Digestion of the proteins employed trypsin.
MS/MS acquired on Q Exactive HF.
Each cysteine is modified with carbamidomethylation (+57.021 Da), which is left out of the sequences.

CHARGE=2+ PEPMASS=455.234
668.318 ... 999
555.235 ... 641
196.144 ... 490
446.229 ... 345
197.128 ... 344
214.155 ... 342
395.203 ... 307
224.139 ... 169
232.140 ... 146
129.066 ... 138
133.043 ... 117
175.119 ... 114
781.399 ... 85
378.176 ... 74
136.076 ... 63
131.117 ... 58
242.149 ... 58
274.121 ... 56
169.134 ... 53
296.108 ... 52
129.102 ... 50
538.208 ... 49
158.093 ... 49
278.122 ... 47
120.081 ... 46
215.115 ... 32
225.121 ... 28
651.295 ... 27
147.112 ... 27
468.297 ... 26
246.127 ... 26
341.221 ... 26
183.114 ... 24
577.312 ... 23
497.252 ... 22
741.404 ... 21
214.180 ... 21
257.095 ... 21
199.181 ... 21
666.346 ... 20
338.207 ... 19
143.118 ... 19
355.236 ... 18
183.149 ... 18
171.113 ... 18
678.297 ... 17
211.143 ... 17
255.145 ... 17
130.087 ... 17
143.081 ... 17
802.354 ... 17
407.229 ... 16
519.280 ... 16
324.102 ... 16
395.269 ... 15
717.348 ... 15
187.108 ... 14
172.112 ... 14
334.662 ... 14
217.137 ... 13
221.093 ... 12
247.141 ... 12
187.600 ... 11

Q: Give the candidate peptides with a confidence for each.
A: QILCYGR
Confidence: 0.99

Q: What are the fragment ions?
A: imm C(cam) = 133.043, imm Y = 136.076, y1-17 = 158.093, y1 = 175.119, a2 = 214.155, y2-17 = 215.115, internal-YG = 221.093, b2-18 = 224.139, b2-17 = 225.121, y2 = 232.140, b2 = 242.149, internal-LC-28 = 246.127, internal-LC = 274.121, y4(2+) = 278.122, internal-CY-28 = 296.108, internal-CY = 324.102, y5(2+) = 334.662, b3-17 = 338.207, b3 = 355.236, y3-17 = 378.176, y3 = 395.203, p-18(2+) = 446.229, b4-18 = 497.252, y4-17 = 538.208, y4 = 555.235, y5-17 = 651.295, y5 = 668.318, y6 = 781.399

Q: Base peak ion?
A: The signal at m/z 668.318 is annotated y5: the last 5 residues (LCYGR), charge 1+.